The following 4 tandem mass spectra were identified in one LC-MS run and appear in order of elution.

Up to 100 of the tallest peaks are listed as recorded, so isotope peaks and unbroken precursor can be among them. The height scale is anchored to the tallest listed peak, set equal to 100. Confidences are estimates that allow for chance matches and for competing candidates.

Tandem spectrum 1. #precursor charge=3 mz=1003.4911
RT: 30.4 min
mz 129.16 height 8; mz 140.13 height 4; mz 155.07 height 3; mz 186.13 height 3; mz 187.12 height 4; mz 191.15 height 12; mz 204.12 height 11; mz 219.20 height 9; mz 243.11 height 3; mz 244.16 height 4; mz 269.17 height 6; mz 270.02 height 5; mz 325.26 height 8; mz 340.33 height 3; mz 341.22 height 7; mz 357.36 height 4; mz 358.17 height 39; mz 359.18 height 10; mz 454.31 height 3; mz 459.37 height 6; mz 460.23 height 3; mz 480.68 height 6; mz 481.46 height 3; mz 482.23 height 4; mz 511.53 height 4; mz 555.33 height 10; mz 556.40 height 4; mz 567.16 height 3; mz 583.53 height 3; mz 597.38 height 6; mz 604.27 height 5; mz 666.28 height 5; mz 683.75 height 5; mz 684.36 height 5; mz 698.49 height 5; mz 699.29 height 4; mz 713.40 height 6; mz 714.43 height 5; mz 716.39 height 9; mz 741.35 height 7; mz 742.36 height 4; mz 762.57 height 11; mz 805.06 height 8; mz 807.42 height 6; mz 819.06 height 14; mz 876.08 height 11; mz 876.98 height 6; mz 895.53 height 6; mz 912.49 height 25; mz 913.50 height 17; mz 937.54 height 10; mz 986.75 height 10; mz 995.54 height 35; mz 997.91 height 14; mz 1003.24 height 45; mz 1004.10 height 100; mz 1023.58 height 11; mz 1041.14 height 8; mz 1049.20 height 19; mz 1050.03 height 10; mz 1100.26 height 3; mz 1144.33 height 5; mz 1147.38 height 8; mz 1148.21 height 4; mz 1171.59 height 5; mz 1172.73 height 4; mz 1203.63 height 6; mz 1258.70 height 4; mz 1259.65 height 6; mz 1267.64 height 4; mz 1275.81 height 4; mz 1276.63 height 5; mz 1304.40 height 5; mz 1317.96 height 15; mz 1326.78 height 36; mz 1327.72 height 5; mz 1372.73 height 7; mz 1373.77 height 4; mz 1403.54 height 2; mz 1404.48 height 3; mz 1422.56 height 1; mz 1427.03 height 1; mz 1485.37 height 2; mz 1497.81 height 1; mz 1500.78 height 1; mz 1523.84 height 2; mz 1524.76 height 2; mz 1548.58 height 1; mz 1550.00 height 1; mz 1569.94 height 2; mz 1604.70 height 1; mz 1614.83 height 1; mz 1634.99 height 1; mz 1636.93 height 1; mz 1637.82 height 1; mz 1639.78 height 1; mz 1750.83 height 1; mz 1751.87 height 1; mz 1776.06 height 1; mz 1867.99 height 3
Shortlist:
1) AFEGQAHSGKGPAGVELNSMQPVKETPGNA, probability 0.90
Modified residues: none
Calculated mass: 3007.4458 Da
Fragment matches: y2 204.12 | y4 358.17 | y5 459.37 | y7 716.39 | y9 912.49 | y11 1171.59 | y12 1258.70 | y13 1372.73 | y15 1614.83 | b2 219.20 | b6 604.27 | b7 741.35 | b16 1523.84 | b16²⁺ 762.57 | b17 1636.93 | b17²⁺ 819.06 | b18 1750.83 | b18²⁺ 876.08 | b21²⁺ 1049.20 | b23²⁺ 1147.38 | b25²⁺ 1275.81 | b28²⁺ 1403.54 | y2-H2O 186.13 | y2-NH3 187.12 | y3-H2O 243.11 | y3-NH3 244.16 | y4-NH3 341.22 | y9-NH3 895.53 | y10-NH3 1023.58 | b10-H2O 995.54 | a2 191.15 | a7 713.40 | a14 1267.64 | y4 iso1 359.18 | b7 iso1 742.36 | y9 iso1 913.50 | y11 iso1 1172.73 | y13 iso1 1373.77 | b16 iso1 1524.76 | b17 iso1 1637.82 | b18 iso1 1751.87

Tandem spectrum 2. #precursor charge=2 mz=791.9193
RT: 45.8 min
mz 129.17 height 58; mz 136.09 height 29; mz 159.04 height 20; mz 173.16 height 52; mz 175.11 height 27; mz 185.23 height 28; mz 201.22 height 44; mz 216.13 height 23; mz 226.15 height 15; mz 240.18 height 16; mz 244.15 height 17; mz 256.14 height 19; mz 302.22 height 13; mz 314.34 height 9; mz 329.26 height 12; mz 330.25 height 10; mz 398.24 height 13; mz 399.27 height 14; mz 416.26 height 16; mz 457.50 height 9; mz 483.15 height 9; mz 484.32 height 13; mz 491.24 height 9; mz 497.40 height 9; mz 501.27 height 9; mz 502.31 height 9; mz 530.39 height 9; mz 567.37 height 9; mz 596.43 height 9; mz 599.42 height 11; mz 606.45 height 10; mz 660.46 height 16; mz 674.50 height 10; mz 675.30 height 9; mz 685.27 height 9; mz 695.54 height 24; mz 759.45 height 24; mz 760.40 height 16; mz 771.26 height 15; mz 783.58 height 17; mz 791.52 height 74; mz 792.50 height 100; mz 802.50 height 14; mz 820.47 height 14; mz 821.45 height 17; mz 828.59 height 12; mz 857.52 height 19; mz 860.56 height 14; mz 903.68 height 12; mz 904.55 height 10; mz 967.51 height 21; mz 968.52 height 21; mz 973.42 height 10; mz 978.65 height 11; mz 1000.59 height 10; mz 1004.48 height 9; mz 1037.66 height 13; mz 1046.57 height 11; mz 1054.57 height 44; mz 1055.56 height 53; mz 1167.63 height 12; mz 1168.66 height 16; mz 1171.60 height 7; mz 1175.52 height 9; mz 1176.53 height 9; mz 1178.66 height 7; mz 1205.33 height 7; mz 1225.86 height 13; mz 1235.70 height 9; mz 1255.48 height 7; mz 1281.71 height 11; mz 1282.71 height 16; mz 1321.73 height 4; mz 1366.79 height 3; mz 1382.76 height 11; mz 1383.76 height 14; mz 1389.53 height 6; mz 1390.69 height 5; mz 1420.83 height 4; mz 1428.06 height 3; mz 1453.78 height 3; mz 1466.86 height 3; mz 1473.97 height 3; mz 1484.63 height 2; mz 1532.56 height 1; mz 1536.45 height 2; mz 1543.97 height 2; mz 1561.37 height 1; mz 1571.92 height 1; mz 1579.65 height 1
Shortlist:
1) SLTNLSFLTDSEKK, probability 0.99
Modified residues: none
Calculated mass: 1581.8250 Da
Fragment matches: y4 491.24 | y5 606.45 | y7 820.47 | y8 967.51 | y8²⁺ 484.32 | y9 1054.57 | y10 1167.63 | y11 1281.71 | y12 1382.76 | b2 201.22 | b3 302.22 | b4 416.26 | y1-H2O 129.17 | y7-H2O 802.50 | b4-H2O 398.24 | b4-NH3 399.27 | b6-NH3 599.42 | a2 173.16 | a5 501.27

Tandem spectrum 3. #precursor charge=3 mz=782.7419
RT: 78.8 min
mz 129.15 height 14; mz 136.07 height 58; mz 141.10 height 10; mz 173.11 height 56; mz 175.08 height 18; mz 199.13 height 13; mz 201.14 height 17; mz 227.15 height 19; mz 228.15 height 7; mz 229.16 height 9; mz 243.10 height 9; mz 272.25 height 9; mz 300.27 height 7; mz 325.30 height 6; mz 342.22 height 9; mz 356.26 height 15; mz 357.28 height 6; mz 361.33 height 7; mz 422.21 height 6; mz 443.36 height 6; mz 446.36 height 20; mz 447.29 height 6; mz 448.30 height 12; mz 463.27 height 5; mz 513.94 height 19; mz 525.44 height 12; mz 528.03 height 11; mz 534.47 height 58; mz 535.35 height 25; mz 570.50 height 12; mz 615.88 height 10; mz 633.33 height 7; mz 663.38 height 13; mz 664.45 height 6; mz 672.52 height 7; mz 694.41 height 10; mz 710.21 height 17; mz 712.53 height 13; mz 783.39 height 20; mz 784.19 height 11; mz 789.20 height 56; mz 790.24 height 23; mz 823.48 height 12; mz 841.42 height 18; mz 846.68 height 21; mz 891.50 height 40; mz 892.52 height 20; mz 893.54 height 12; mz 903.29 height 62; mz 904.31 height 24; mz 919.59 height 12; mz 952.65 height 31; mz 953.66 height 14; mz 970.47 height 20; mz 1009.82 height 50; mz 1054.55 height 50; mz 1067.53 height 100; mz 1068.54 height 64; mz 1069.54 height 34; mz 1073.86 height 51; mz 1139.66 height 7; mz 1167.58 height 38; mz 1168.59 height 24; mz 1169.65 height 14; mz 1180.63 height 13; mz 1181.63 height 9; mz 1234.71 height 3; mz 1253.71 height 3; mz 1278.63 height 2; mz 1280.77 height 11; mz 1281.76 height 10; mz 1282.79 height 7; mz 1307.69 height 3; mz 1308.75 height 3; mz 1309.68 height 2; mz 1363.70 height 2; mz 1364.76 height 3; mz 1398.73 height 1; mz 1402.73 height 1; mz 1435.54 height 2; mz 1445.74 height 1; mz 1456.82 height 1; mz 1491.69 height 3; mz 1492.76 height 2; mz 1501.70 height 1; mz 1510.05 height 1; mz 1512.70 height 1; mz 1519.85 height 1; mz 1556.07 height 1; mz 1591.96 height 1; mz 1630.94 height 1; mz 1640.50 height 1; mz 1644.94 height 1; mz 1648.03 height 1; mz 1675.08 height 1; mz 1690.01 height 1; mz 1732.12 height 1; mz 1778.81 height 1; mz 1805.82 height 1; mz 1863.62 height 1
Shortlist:
1) TVQNVLDLRQNLEETMSSLR, probability 0.99
Modified residues: none
Calculated mass: 2345.2009 Da
Fragment matches: y1 175.08 | y6 694.41 | y7 823.48 | y11 1307.69 | y13²⁺ 789.20 | y14²⁺ 846.68 | y15²⁺ 903.29 | y17²⁺ 1009.82 | y18²⁺ 1073.86 | b2 201.14 | b4 443.36 | b10 1167.58 | a2 173.11 | y16²⁺ or y8 952.65 | b10 iso1 1168.59

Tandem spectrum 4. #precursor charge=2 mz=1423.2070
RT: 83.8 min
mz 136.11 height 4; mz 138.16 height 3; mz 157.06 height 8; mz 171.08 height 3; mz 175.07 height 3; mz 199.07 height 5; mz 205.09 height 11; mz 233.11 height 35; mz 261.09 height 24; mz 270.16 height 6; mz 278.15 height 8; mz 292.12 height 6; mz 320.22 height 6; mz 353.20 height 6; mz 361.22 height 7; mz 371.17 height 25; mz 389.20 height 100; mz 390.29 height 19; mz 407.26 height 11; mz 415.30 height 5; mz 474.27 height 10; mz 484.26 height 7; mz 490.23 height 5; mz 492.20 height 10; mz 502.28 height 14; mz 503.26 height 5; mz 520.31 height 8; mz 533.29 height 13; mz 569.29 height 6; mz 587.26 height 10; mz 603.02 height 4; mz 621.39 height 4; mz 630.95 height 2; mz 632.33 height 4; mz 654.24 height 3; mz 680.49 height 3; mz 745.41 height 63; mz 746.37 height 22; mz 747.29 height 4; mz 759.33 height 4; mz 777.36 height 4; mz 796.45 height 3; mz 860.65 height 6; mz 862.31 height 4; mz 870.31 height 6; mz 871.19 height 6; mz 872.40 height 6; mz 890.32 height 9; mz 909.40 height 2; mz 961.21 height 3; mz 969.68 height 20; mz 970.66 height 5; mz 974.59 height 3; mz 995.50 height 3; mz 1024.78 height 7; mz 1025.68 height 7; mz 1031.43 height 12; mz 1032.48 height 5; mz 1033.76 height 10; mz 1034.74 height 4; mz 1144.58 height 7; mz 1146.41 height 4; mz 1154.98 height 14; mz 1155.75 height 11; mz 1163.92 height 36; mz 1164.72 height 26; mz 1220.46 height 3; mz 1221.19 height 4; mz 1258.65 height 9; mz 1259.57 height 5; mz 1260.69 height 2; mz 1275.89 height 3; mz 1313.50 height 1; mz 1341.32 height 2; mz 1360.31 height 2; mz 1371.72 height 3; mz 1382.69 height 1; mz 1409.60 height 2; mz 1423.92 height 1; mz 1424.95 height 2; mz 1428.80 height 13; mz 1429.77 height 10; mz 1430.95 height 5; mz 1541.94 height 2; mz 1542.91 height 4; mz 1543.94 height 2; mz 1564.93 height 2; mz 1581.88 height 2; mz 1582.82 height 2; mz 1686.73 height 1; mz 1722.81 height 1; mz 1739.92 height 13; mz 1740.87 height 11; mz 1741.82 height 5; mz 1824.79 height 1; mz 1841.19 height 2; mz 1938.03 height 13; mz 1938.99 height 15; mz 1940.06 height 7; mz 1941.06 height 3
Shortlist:
1) TMSSIPYQPTPTLGLNLGNDPDRGTSI, probability 0.99
Modified residues: none
Calculated mass: 2844.3964 Da
Fragment matches: y5 533.29 | y7 745.41 | y9 974.59 | y10 1031.43 | y11 1144.58 | y12 1258.65 | y13 1371.72 | y14 1428.80 | y17 1739.92 | y19 1938.03 | y19²⁺ 969.68 | y20²⁺ 1033.76 | y22²⁺ 1163.92 | b2 233.11 | b4 407.26 | b5 520.31 | b4-H2O 389.20 | b5-H2O 502.28 | b8-H2O 890.32 | a2 205.09 | a3 292.12 | a5 492.20 | immonium Y 136.11 | b4-H2O iso1 390.29 | y7 iso1 746.37 | y10 iso1 1032.48 | y12 iso1 1259.57 | y14 iso1 1429.77 | y17 iso1 1740.87 | y19 iso1 1938.99

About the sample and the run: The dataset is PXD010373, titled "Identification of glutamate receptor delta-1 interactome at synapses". Source species: Mus musculus. The study maps proteins that bind the glutamate receptor delta-1 (GluD1) at developing synapses, to explain how it organises inhibitory synapses. GluD1 was immunoprecipitated from synaptic membrane fractions of postnatal day 15 mouse brains in three independent replicates, each compared with a control pull-down using total rabbit IgG. Conditions of this sample: strain: Swiss; material: brain synaptic membrane fraction; time: postnatal day 15; extract: immunoprecipitation, on-bead tryptic digest. The proteins underwent trypsin digestion. Acquisition details: instrument Orbitrap Fusion Lumos, fragmentation HCD. Expect fragment mass errors of up to 0.5 m/z.